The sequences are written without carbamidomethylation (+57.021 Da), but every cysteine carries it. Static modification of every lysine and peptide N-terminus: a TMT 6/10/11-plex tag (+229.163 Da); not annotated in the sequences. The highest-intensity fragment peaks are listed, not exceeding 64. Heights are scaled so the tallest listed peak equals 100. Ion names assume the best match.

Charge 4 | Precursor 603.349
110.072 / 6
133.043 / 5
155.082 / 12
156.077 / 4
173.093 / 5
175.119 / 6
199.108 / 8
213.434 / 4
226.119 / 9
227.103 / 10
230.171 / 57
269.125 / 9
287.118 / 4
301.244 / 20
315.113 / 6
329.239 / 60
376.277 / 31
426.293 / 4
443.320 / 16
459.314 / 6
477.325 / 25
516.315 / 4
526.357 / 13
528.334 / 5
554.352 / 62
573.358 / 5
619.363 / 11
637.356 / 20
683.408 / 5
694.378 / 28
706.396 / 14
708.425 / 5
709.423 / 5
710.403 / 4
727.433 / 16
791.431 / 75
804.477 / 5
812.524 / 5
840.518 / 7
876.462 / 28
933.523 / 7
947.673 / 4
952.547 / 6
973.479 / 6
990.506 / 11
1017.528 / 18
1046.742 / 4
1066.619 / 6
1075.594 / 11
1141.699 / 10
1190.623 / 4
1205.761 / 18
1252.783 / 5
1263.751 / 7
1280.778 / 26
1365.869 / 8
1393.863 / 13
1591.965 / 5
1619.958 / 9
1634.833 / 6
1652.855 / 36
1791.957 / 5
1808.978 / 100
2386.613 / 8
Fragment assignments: y1 +K 376.277; y2 +T 477.325; y3 +C 637.356; y4 +G 694.378; y5 +P 791.431; y7 +PE 1017.528; b1 +V 329.239; b2 +P 426.293; b3 +Q 554.352; b5 +PG 708.425; b8 +NTK 1280.778; b9 +I 1393.863; b11 +PE 1619.958; y2-H2O 459.314; b8-NH3 1263.751; a1 301.244; a3 526.357; a8 1252.783; a9 1365.869; a11 1591.965; internal PG 155.082; internal PE-CO 199.108; internal PQ 226.119; internal PE 227.103; internal PGN 269.125; internal PGC 315.113; internal NTK 573.358; internal PGNTK 727.433; internal PGNTKI 840.518; imm. C(cam) 133.043; whole tag 230.171
Call: VPQPGNTKIPEPGCTK (99%)
Chemical formula: C98[13C]12H183N24[15N]3O30S
Calculated monoisotopic mass: 2409.3659 Da
Matched intensity: 61%
Cleavages seen: 11 of 15
Source protein: Small proline-rich protein 3 (SPRR3, Q9UBC9)
Location: 45-60
Residues the ladder does not order: P4-G5, N6-K8, P10-E11

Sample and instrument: The biological material was derived from Homo sapiens. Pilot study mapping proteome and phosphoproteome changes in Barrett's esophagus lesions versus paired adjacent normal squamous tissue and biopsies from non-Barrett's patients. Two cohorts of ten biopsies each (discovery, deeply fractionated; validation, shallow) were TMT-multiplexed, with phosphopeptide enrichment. Recorded for this sample: material: esophageal biopsy; multiplexed: Barrett's esophagus, paired adjacent normal and non-Barrett's control biopsies. Proteolysis: trypsin. The mass spectrometer was Q Exactive HF-X. Charge deconvolution was applied to those fragments whose charge was readable.